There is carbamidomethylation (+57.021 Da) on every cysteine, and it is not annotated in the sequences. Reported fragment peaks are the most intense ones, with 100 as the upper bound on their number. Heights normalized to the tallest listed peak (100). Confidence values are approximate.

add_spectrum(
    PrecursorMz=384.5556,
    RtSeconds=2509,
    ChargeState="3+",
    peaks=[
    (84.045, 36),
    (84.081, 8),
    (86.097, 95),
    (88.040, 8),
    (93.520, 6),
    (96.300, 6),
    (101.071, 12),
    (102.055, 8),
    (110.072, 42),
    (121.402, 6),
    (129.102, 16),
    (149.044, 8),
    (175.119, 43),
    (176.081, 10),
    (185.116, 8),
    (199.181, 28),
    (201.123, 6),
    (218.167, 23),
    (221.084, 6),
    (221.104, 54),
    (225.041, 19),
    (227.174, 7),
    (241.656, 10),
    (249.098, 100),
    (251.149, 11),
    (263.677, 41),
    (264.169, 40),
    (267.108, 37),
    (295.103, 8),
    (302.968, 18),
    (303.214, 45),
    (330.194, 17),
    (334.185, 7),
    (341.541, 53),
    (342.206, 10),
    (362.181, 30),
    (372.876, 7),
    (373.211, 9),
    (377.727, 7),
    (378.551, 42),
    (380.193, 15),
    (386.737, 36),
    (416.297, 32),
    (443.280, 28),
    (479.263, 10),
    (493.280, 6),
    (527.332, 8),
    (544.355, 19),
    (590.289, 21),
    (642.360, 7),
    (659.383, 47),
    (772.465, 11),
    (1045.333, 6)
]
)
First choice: EHLLDQLKR (confidence 0.99)
Modifications: none | Theoretical neutral mass: 1150.6459 Da | Cleavages seen: 8 of 8 | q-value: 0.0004 | Protein match: Kinesin-like protein KIF11 (KIF11, P52732) | Protein positions: 945-953 | Organism: Homo sapiens | Precursor neutral mass: 1150.645 Da
What each peak is:
| m/z | ion |
|---|---|
| 249.098 | b2-H2O |
| 86.097 | Imm-L/I |
| 341.541 | y8^3 |
| 659.383 | y5 |
| 303.214 | y2 |
| 175.119 | y1 |
| 378.551 | prec-H2O^3 |
| 110.072 | Imm-H |
| 264.169 | y4-NH3^2 |
| 267.108 | b2 |
| 386.737 | y6^2 |
| 84.045 | Imm-E-H2O |
| 416.297 | y3 |
| 362.181 | b3-H2O |
| 199.181 | internal-LL-CO |
| 443.280 | y7^2 |
| 590.289 | b5-H2O |
| 544.355 | y4 |
| 330.194 | y5^2 |
| 380.193 | b3 |
| 101.071 | Imm-Q |
| 251.149 | internal-HL |
| 772.465 | y6 |
| 479.263 | internal-HLLD |
| 527.332 | y4-NH3 |
| 102.055 | a1 |
| 88.040 | Imm-D |
| 84.081 | Imm-K-NH3 |
| 642.360 | y5-NH3 |
| 227.174 | internal-LL |
| 377.727 | y6-H2O^2 |
| 493.280 | b4 |

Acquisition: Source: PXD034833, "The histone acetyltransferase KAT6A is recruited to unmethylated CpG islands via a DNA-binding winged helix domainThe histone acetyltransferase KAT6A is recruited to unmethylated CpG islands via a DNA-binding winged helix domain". The sample was prepared from Homo sapiens. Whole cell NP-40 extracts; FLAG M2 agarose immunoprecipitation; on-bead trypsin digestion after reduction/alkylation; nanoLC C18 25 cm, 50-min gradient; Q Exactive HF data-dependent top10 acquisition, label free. Sample conditions: strain: HEK293; material: cells; extract: FLAG immunoprecipitation. Protein digestion was performed with trypsin. Setup: Q Exactive HF, HCD.